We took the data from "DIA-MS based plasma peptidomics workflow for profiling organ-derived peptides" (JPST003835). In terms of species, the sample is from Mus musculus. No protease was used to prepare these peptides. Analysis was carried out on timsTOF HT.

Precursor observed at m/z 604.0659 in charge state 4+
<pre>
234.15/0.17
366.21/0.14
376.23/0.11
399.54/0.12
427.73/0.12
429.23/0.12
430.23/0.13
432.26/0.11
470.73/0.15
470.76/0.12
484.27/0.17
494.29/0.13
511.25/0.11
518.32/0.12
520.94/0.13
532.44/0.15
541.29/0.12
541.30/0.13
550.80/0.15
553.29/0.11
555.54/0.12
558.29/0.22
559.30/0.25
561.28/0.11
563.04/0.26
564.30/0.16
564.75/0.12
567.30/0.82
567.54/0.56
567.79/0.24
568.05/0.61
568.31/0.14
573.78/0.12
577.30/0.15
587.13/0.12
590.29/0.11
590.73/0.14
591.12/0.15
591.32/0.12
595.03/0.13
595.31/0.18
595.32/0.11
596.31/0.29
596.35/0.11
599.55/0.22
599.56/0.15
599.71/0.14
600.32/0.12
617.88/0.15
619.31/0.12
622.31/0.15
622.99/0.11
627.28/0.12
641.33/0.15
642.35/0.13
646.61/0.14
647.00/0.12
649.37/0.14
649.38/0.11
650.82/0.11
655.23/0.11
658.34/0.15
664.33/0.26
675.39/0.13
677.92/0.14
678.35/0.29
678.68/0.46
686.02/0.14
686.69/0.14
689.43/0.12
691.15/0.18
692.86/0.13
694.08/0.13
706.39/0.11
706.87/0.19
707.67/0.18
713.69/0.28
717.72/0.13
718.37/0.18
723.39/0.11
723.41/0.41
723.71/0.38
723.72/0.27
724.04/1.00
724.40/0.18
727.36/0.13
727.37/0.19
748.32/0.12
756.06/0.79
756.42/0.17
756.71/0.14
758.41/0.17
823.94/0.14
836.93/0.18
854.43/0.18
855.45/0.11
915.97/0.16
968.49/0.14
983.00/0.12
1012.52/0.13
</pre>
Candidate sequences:
1. FPLERPKSMSTDGLMKFVDSK (90%)
Mods: none; Precursor mass error: +6.8 ppm; Cleavages seen: 9 of 20; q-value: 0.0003; From protein: Citrate synthase, mitochondrial (Cs, Q9CZU6); Stretches of unproven order: E4-M9, S10-G13, F17-D19, S20-K21
Peaks accounted for:
y_2 234.15
y_7++ 427.73
y_4-H2O 430.23
y_8++ 484.27
y_10-H2O++ 561.28
y_20++++ 567.30
y_20++++ isotope 567.54
y_5-H2O 577.30
y_5 595.31
parent-H2O++++ 599.56
y_12++ 664.33
y_18+++ 686.02
b_6-NH3 723.39
y_6 723.41
y_19+++ 723.71
b_19+++ 727.37
y_20+++ 756.06
y_7 854.43